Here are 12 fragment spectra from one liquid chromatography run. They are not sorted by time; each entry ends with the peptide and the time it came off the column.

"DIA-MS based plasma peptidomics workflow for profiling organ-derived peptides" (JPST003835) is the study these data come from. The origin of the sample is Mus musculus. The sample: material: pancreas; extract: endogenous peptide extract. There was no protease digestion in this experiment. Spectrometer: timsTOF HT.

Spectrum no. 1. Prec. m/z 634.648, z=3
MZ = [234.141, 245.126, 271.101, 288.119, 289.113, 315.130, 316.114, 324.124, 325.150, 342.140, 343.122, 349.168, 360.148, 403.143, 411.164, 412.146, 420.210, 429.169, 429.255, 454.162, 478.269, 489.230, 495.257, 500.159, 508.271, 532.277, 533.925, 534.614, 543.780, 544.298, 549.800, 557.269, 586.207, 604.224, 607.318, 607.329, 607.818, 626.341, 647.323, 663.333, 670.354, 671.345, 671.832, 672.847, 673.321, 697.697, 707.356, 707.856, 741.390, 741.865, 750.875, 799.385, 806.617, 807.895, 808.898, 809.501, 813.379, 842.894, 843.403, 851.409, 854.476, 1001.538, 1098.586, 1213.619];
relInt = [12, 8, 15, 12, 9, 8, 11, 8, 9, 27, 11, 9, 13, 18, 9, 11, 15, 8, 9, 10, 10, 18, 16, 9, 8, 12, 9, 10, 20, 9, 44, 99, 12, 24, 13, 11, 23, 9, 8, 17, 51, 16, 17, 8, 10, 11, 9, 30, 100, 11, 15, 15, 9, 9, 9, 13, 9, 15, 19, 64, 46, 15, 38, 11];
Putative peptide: SISNSAEDPFIAIHADSK (confident, 99%)
Explained peaks: 234.14 = y2 | 288.12 = int(SAE) | 289.11 = int(SNS) | 316.11 = int(AED) | 349.17 = y3 | 411.16 = int(HADS) | 420.21 = y4 | 489.23 = b5 | 549.80 = y10²⁺ | 557.27 = y5 | 607.32 = y11²⁺ | 663.33 = y12-NH3²⁺ | 670.35 = y6 | 671.83 = y12²⁺ | 707.36 = y13²⁺ | 741.39 = y7 | 741.87 = b14²⁺ | 750.88 = y14²⁺ | 799.39 = y15-NH3²⁺ | 807.90 = y15²⁺ | 842.89 = y16-NH3²⁺ | 843.40 = y16-NH3²⁺ M+1 | 851.41 = y16²⁺ | 854.48 = y8 | 1001.54 = y9 | 1098.59 = y10 | 1213.62 = y11
RT (min): 27.5

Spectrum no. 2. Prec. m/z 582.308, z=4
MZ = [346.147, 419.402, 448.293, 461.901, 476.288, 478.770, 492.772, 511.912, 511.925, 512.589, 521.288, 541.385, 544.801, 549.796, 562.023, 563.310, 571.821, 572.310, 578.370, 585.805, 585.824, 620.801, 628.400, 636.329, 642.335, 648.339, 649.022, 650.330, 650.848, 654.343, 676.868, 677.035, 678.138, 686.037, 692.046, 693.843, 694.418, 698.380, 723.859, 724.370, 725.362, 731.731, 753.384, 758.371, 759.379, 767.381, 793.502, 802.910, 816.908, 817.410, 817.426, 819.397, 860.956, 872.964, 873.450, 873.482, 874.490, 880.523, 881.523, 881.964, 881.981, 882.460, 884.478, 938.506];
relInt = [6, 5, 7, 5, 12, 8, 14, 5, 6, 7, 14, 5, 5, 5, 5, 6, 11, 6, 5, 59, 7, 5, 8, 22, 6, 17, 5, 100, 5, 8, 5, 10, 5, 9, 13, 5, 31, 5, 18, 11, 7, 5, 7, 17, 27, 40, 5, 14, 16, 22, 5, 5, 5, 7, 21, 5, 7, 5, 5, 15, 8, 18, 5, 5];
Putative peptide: TLRMRGTPAGEEFSVLKSLFS (probable, 90%)
Explained peaks: 476.29 = int(KSLF) | 492.77 = b9²⁺ | 511.93 = b14³⁺ | 521.29 = b10²⁺ | 563.31 = y5-H2O | 585.81 = b11²⁺ | 650.33 = b12²⁺ | 654.34 = b18³⁺ | 692.05 = b19³⁺ | 694.42 = y6 | 698.38 = b6-NH3 | 723.86 = b13²⁺ | 758.37 = b14-H2O²⁺ | 767.38 = b14²⁺ | 816.91 = b15²⁺ | 817.41 = b15²⁺ M+1 | 873.45 = b16²⁺ | 880.52 = y8 | 881.52 = y8 M+1
RT (min): 43.0

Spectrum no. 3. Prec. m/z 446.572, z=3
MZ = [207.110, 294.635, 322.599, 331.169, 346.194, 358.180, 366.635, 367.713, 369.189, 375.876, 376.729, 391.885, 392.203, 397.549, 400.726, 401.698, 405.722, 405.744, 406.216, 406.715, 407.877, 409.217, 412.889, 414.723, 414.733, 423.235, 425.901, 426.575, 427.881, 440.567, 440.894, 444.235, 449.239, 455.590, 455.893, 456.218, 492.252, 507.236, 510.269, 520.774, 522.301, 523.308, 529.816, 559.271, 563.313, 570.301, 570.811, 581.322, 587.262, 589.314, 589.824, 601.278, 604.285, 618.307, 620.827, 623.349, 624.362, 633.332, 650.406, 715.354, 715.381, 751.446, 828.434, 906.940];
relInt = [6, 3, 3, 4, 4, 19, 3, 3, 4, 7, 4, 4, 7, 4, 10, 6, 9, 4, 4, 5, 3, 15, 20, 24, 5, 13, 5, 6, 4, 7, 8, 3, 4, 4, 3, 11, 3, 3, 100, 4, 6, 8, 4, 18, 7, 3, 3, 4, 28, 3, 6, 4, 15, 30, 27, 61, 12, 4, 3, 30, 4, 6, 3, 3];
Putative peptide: PDRSMKLSFRT (confident, 99%)
Explained peaks: 358.18 = b6²⁺ | 367.71 = y6-NH3²⁺ | 369.19 = b3 | 375.88 = y9³⁺ | 405.72 = b7-H2O²⁺ | 414.72 = b7²⁺ | 423.24 = y3 | 440.57 = prec-H2O³⁺ | 440.89 = prec-NH3³⁺ | 449.24 = b8-H2O²⁺ | 456.22 = b4 | 492.25 = y4-H2O | 510.27 = y4 | 563.31 = y9²⁺ | 587.26 = b5 | 620.83 = y10²⁺ | 623.35 = y5 | 715.35 = b6 | 751.45 = y6 | 828.43 = b7
RT (min): 15.8

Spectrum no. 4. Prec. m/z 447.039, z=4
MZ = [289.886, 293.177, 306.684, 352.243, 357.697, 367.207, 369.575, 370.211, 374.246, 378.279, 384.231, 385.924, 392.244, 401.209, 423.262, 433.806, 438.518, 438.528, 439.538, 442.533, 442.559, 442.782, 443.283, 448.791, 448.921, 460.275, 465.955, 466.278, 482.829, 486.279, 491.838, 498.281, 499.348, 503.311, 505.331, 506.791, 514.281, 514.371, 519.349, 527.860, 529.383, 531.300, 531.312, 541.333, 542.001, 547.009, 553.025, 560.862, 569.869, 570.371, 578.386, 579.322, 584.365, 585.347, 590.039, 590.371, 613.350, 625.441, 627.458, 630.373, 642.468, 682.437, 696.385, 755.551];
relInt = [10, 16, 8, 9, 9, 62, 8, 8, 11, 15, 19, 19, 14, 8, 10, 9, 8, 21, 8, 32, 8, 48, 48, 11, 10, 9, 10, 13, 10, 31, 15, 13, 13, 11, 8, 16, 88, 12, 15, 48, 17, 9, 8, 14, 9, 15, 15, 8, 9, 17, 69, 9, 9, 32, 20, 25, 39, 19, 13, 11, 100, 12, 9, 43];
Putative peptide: QVRFVTGNKILRILK (confident, 99%)
Explained peaks: 306.68 = b5-H2O²⁺ | 352.24 = y9³⁺ | 357.70 = b6-NH3²⁺ | 367.21 = b3-NH3 | 378.28 = y6²⁺ | 384.23 = b3 | 385.92 = y10³⁺ | 442.53 = prec-H2O⁴⁺ | 442.78 = prec-NH3⁴⁺ | 499.35 = y8²⁺ | 503.31 = a4 | 506.79 = b9-H2O²⁺ | 514.28 = b4-NH3 | 519.35 = y9-NH3²⁺ | 527.86 = y9²⁺ | 529.38 = y4 | 531.30 = b4 | 547.01 = b14³⁺ | 553.03 = y14³⁺ | 569.87 = y10-NH3²⁺ | 578.39 = y10²⁺ | 613.35 = b5-NH3 | 625.44 = y5-NH3 | 630.37 = b5 | 642.47 = y5 | 755.55 = y6
RT (min): 26.5

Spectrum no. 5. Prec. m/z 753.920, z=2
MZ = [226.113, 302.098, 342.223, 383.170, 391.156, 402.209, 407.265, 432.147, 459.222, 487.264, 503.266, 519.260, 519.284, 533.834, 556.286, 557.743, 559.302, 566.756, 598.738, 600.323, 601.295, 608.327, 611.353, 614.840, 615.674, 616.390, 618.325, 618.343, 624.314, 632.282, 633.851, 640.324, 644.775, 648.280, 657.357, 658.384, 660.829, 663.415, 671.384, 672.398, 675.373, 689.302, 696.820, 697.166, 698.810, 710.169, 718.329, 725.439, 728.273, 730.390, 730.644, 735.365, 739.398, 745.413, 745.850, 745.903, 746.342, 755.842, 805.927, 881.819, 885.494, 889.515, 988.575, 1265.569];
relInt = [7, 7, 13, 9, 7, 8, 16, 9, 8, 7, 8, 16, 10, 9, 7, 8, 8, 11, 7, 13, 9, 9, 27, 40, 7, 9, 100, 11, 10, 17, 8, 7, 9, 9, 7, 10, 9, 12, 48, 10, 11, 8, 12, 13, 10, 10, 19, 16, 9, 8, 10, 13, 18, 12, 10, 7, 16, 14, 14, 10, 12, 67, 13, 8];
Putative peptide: FENKVPEKQKLF (confident, 99%)
Explained peaks: 391.16 = b3 | 407.27 = y3 | 519.26 = b4 | 600.32 = b5-H2O | 601.30 = b5-NH3 | 611.35 = int(PEKQK) | 614.84 = b10²⁺ | 618.33 = b5 | 663.42 = y5 | 671.38 = b11²⁺ | 745.41 = prec-NH3²⁺ | 889.52 = y7 | 988.58 = y8
RT (min): 16.8

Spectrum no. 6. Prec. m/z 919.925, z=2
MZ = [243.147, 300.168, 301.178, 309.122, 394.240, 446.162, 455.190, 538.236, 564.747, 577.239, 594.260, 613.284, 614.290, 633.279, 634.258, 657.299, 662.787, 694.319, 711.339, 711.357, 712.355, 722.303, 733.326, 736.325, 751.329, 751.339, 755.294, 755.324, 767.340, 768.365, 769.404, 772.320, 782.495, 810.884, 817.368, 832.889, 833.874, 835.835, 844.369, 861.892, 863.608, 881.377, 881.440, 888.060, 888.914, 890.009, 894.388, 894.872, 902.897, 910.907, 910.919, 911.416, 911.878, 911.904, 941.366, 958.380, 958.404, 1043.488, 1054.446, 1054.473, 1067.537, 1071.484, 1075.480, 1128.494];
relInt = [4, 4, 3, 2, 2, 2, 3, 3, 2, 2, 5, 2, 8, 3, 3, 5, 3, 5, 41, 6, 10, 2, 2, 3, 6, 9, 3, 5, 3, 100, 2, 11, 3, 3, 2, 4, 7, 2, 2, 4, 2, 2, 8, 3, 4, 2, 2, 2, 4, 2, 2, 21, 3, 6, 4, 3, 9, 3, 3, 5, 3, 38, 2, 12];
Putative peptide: NGKDQNDWIGPPNNNGV (confident, 99%)
Explained peaks: 300.17 = b3 | 564.75 = b10²⁺ | 594.26 = int(PPNNNG) | 613.28 = b11²⁺ | 614.29 = y6 | 657.30 = b6 | 694.32 = y7-NH3 | 711.34 = y7 | 751.34 = y8-NH3 | 755.29 = b7-NH3 | 767.34 = b14-NH3²⁺ | 768.37 = y8 | 772.32 = b7 | 832.89 = b15²⁺ | 881.44 = y9 | 910.92 = prec-H2O²⁺ | 911.42 = prec-NH3²⁺ | 941.37 = b8-NH3 | 958.40 = b8 | 1043.49 = a9 | 1054.45 = b9-NH3 | 1067.54 = y10 | 1071.48 = b9 | 1128.49 = b10
RT (min): 22.9

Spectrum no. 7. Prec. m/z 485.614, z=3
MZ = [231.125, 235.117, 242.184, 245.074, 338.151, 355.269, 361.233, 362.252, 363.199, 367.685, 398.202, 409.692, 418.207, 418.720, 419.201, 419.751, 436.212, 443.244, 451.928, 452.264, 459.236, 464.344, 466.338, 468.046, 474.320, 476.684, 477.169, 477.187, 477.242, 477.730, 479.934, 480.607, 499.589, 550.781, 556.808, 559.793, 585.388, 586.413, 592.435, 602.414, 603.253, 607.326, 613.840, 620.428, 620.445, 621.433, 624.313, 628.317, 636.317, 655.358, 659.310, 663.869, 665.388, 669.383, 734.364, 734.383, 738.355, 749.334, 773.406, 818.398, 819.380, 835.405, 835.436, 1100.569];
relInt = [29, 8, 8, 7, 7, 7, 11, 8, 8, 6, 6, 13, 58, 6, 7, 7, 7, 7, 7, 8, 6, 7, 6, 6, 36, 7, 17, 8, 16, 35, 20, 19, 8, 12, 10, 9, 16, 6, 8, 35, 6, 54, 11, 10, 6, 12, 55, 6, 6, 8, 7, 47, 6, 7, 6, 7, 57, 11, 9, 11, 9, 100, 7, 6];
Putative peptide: KIIKHPNFNSRT (confident, 99%)
Explained peaks: 235.12 = int(HP) | 242.18 = b2 | 355.27 = b3 | 363.20 = y3 | 409.69 = y7-NH3²⁺ | 418.21 = y7²⁺ | 459.24 = y4-H2O | 466.34 = b4-NH3 | 477.24 = y4 | 477.73 = y8-H2O²⁺ | 479.93 = prec-NH3³⁺ | 550.78 = y9²⁺ | 602.41 = b5-H2O | 607.33 = y10²⁺ | 620.43 = b5 | 624.31 = y5 | 655.36 = y11-NH3²⁺ | 663.87 = y11²⁺ | 738.36 = y6 | 835.41 = y7 | 1100.57 = y9
RT (min): 6.7

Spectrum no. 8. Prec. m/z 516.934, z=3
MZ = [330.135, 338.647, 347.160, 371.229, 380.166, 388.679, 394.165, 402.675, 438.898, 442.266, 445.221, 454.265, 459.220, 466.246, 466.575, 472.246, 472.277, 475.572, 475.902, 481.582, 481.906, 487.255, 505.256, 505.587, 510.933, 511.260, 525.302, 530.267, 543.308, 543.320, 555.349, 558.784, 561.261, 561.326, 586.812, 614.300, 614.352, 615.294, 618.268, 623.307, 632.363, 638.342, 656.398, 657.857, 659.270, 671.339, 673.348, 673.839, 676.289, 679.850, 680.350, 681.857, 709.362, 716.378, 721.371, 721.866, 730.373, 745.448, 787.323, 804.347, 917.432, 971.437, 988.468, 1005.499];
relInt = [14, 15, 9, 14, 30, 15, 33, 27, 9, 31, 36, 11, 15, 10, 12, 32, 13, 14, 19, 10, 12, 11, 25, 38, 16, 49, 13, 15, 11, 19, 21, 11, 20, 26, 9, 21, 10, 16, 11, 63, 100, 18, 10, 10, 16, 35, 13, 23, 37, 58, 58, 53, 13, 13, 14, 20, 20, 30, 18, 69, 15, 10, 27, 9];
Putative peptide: WSRMDQLAKELTA (confident, 99%)
Explained peaks: 330.14 = b5-NH3²⁺ | 338.65 = b5²⁺ | 371.23 = int(KEL) | 394.17 = b6-NH3²⁺ | 402.68 = b6²⁺ | 442.27 = int(LAKE) | 459.22 = b7²⁺ | 472.28 = int(KELT) | 510.93 = prec-H2O³⁺ | 511.26 = prec-NH3³⁺ | 558.78 = b9²⁺ | 561.26 = b4 | 561.33 = y5 | 614.30 = b10-H2O²⁺ | 614.35 = y6-H2O | 623.31 = b10²⁺ | 632.36 = y6 | 638.34 = y11²⁺ | 671.34 = b11-NH3²⁺ | 673.35 = y12-NH3²⁺ | 676.29 = b5 | 679.85 = b11²⁺ | 680.35 = b11²⁺ M+1 | 681.86 = y12²⁺ | 721.37 = b12-H2O²⁺ | 721.87 = b12-NH3²⁺ | 730.37 = b12²⁺ | 745.45 = y7 | 787.32 = b6-NH3 | 804.35 = b6 | 917.43 = b7 | 971.44 = b8-NH3 | 988.47 = b8
RT (min): 30.8

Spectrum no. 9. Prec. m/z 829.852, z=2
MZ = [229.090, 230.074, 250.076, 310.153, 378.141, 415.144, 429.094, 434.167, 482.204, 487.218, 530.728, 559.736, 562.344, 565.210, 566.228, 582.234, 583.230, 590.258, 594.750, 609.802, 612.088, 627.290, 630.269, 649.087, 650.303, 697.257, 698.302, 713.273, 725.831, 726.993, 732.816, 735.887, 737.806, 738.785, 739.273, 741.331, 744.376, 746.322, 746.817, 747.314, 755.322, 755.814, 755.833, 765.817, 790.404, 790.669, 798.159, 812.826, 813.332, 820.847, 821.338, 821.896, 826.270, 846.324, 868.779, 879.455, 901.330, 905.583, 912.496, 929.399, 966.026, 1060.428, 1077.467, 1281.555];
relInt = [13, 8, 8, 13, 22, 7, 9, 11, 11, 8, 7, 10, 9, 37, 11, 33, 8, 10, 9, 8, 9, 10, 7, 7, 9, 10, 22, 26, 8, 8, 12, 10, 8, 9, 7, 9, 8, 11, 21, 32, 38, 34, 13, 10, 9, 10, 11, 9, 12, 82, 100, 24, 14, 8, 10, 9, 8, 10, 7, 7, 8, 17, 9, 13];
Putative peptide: QGAAGNMKGMMGFNNM (confident, 99%)
Explained peaks: 310.15 = b4-H2O | 378.14 = y3 | 482.20 = b6-NH3 | 530.73 = b11-NH3²⁺ | 565.21 = y5-NH3 | 582.23 = y5 | 630.27 = b7 | 698.30 = b14²⁺ | 713.27 = y6 | 741.33 = b8-NH3 | 746.32 = b15-H2O²⁺ | 746.82 = b15-NH3²⁺ | 747.31 = b15-NH3²⁺ M+1 | 755.32 = b15²⁺ | 765.82 = y15²⁺ | 820.85 = prec-H2O²⁺ | 821.34 = prec-NH3²⁺ | 901.33 = y8 | 929.40 = b10-NH3 | 1060.43 = b11-NH3 | 1077.47 = b11 | 1281.56 = b13
RT (min): 28.4

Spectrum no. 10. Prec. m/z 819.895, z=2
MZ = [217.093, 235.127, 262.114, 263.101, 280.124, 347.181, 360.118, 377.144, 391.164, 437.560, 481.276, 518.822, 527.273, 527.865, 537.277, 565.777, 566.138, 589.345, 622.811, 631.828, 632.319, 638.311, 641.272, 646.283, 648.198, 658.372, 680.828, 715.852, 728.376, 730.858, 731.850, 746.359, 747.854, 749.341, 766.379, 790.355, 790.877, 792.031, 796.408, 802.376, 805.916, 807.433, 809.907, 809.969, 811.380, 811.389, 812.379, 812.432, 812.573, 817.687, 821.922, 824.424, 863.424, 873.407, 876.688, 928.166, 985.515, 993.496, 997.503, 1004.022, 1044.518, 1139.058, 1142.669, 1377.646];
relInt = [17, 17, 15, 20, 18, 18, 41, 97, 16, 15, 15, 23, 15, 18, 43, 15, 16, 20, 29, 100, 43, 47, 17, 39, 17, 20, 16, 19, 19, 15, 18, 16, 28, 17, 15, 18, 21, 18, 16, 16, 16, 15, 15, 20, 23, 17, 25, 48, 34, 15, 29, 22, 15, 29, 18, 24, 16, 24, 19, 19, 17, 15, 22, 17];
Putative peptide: NFDPTANLQTKEFN (confident, 99%)
Explained peaks: 262.11 = b2 | 263.10 = y2-NH3 | 280.12 = y2 | 360.12 = b3-NH3 | 377.14 = b3 | 391.16 = y3-H2O | 537.28 = y4 | 622.81 = y11-H2O²⁺ | 631.83 = y11²⁺ | 638.31 = y5 | 646.28 = b6 | 680.83 = y12-NH3²⁺ | 749.34 = y6-NH3 | 766.38 = y6 | 811.38 = prec-NH3²⁺ | 873.41 = b8 | 993.50 = y8 | 1377.65 = y12
RT (min): 26.7

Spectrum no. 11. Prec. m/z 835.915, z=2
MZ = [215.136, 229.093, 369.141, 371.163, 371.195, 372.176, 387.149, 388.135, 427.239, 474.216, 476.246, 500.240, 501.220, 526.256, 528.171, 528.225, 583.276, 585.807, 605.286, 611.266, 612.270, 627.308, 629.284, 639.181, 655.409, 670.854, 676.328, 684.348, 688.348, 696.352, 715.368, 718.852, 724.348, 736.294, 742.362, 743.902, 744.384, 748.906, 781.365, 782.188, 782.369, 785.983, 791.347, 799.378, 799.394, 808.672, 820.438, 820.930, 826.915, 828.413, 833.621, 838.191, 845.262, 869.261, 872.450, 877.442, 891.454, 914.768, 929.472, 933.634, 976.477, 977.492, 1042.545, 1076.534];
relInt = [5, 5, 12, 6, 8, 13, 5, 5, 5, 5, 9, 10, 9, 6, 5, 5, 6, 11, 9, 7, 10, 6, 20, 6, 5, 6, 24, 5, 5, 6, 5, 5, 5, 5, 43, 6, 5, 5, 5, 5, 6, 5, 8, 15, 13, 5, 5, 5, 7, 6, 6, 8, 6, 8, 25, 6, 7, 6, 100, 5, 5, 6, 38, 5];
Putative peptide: ELEEQLGPVAEETRA (confident, 99%)
Explained peaks: 215.14 = a2 | 369.14 = int(EEQ-H2O) | 371.20 = int(EQL) | 372.18 = b3 | 387.15 = int(EEQ) | 476.25 = y4 | 501.22 = b4 | 585.81 = y11²⁺ | 605.29 = y5 | 611.27 = b5-H2O | 629.28 = b5 | 676.33 = y6 | 724.35 = b6-H2O | 742.36 = b6 | 781.37 = b7-H2O | 782.37 = b7-NH3 | 799.38 = b7 | 826.92 = prec-H2O²⁺ | 872.45 = y8 | 929.47 = y9 | 977.49 = b9-H2O | 1042.55 = y10
RT (min): 24.0

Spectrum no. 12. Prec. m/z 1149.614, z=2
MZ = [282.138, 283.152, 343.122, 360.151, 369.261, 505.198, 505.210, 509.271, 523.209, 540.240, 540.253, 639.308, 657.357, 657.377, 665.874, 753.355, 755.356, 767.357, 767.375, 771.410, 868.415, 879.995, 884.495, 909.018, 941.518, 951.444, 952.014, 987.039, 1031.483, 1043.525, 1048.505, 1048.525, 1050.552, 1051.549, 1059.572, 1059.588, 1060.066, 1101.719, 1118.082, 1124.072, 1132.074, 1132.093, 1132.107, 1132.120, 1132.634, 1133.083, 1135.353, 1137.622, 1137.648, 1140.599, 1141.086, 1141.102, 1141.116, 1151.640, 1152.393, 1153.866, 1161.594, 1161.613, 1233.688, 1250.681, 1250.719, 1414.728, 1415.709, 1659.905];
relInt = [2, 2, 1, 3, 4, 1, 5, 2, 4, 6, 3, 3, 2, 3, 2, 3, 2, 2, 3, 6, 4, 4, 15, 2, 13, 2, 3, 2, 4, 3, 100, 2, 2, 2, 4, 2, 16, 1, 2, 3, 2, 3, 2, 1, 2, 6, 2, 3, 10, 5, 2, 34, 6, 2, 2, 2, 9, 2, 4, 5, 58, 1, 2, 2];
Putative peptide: LVRSSNNLGPVLPPTNVGSNTY-[Amidated] (confident, 99%)
Explained peaks: 360.15 = int(GSNT) | 369.26 = b3 | 509.27 = int(PPTNV) | 523.21 = y5-NH3 | 540.24 = y5 | 639.31 = y6 | 657.38 = b6 | 665.87 = b13-NH3²⁺ | 753.36 = y7 | 771.41 = b7 | 880.00 = b17²⁺ | 884.50 = b8 | 941.52 = b9 | 951.44 = y9 | 952.01 = b19²⁺ | 1031.48 = y10-NH3 | 1043.53 = y20²⁺ | 1048.51 = y10 | 1050.55 = b21-H2O²⁺ | 1059.57 = b21²⁺ | 1137.65 = b11 | 1140.60 = prec-H2O²⁺ | 1141.10 = prec-NH3²⁺ | 1161.59 = y11 | 1233.69 = b12-NH3 | 1250.72 = b12 | 1414.73 = y14 | 1659.91 = b16
RT (min): 30.1